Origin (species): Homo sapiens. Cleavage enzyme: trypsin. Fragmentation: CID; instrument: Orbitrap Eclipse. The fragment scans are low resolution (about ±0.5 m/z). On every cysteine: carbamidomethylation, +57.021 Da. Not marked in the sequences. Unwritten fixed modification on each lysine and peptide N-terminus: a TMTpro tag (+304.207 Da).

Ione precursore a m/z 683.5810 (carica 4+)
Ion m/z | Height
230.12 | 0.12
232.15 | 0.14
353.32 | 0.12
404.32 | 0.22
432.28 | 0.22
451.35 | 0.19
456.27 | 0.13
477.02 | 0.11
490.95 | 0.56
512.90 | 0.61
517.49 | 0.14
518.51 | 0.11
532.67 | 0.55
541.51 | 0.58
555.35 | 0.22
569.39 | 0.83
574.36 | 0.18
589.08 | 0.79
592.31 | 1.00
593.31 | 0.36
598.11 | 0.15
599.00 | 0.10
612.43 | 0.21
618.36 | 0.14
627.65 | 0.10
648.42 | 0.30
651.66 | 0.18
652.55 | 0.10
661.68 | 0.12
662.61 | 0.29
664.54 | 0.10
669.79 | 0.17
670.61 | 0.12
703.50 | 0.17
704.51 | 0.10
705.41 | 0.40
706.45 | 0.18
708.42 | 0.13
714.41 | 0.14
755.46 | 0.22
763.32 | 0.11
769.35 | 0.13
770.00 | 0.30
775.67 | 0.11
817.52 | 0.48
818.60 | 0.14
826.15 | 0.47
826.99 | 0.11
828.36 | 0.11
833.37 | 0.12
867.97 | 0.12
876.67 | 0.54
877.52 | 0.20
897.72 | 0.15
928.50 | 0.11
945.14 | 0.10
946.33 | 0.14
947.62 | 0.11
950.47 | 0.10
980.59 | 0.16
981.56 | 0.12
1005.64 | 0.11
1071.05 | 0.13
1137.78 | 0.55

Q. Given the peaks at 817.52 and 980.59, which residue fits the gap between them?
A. The interval measures 163.07 and matches tyrosine (Y), residue mass 163.06.

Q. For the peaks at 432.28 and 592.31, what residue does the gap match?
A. Difference 160.03, in line with cysteine (C) with carbamidomethylation (residue mass 160.03).

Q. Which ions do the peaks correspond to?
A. 232.15 y(2) | 432.28 y(4) | 592.31 y(5) | 705.41 y(6) | 353.32 y(6)^2+ | 833.37 y(7) | 769.35 y(13)^2+ | 826.15 y(14)^2+ | 876.67 y(15)^2+ | 404.32 b(1) | 517.49 b(2) | 703.50 b(4) | 817.52 b(5) | 980.59 b(6) | 490.95 b(6)^2+ | 541.51 b(7)^2+ | 593.31 y(5) 13C | 704.51 b(4) 13C | 706.45 y(6) 13C | 818.60 b(5) 13C | 981.56 b(6) 13C

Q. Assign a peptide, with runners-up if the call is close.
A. VLGENYTLEDEEDSQICTVGR
Conf.: high, 99%

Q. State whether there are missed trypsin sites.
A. No missed sites.

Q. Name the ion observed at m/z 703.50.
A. Ion b(4) is the peak at m/z 703.50: the first 4 residues (VLGE), charge 1+.